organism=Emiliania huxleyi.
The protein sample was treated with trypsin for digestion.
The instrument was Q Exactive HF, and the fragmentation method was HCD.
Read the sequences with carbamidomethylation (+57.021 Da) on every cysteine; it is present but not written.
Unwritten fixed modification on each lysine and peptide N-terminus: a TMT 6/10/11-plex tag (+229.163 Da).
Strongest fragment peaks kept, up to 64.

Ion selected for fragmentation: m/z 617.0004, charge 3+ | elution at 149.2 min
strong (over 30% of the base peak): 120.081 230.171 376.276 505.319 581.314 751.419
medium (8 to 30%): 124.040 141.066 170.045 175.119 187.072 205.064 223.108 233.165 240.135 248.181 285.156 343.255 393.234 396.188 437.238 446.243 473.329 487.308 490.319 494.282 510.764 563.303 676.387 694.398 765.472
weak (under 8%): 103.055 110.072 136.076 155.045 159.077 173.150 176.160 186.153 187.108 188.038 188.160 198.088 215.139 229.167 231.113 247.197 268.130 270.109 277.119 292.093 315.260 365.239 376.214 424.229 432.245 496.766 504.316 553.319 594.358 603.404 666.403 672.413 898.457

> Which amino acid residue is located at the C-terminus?
K, that is, lysine.

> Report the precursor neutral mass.
1847.979 Da; that is (m/z − 1.00728) times 3.

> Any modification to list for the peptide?
Yes, the peptide has oxidation on M6.

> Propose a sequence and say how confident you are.
YTSIGM(ox)GEFIEK (0.99)

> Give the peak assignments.
120.081 → immonium F
136.076 → immonium Y
159.077 → int GE-CO
187.072 → int GE
205.064 → int GM(ox)
230.171 → cleaved tag
277.119 → int EF
365.239 → a1
376.276 → y1
393.234 → b1
487.308 → y2-H2O
494.282 → b2
505.319 → y2
553.319 → a3
563.303 → b3-H2O
581.314 → b3
666.403 → a4
676.387 → b4-H2O
694.398 → b4
751.419 → b5
765.472 → y4
898.457 → b6

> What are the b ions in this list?
b1, b2, b3, b4, b5 and b6.